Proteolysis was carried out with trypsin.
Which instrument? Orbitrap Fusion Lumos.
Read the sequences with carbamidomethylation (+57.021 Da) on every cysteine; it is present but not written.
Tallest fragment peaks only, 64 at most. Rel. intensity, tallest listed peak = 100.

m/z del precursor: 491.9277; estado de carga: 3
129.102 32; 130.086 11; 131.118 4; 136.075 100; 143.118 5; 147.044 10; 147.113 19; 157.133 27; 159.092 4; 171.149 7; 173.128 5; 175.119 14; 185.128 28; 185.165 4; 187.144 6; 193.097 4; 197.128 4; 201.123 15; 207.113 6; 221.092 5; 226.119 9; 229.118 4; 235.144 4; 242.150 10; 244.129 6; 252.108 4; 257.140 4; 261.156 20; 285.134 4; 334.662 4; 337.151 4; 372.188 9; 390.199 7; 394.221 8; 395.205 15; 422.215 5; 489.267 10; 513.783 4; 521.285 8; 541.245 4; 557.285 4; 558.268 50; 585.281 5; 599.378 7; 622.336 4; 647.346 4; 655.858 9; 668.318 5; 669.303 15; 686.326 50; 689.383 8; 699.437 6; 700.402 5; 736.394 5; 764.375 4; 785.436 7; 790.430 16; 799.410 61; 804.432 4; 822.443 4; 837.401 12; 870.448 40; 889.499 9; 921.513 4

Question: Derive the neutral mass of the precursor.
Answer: 1472.761 Da, obtained as 3 × (m/z − 1.00728).

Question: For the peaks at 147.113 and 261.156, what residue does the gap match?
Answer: A difference of 114.043 is observed; it matches asparagine (N), residue mass 114.043.

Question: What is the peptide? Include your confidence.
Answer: YGLNHVTSLVENK
Probability: 99%

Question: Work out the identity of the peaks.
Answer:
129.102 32 y1-H2O; 130.086 11 y1-NH3; 131.118 4 ?; 136.075 100 Y immonium; 143.118 5 ?; 147.044 10 ?; 147.113 19 y1; 157.133 27 ?; 159.092 4 ?; 171.149 7 ?; 173.128 5 ?; 175.119 14 ?; 185.128 28 ?; 185.165 4 ?; 187.144 6 ?; 193.097 4 a2; 197.128 4 ?; 201.123 15 ?; 207.113 6 ?; 221.092 5 b2; 226.119 9 ?; 229.118 4 ?; 235.144 4 ?; 242.150 10 ?; 244.129 6 y2-NH3; 252.108 4 ?; 257.140 4 ?; 261.156 20 y2; 285.134 4 ?; 334.662 4 ?; 337.151 4 ?; 372.188 9 y3-H2O; 390.199 7 y3; 394.221 8 ?; 395.205 15 ?; 422.215 5 int GLNH; 489.267 10 y4; 513.783 4 y9++; 521.285 8 ?; 541.245 4 ?; 557.285 4 a5; 558.268 50 ?; 585.281 5 b5; 599.378 7 ?; 622.336 4 ?; 647.346 4 y12-NH3++; 655.858 9 y12++; 668.318 5 ?; 669.303 15 ?; 686.326 50 ?; 689.383 8 y6; 699.437 6 ?; 700.402 5 ?; 736.394 5 ?; 764.375 4 ?; 785.436 7 ?; 790.430 16 y7; 799.410 61 ?; 804.432 4 ?; 822.443 4 ?; 837.401 12 ?; 870.448 40 ?; 889.499 9 y8; 921.513 4 ?

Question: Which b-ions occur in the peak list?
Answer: b2 and b5.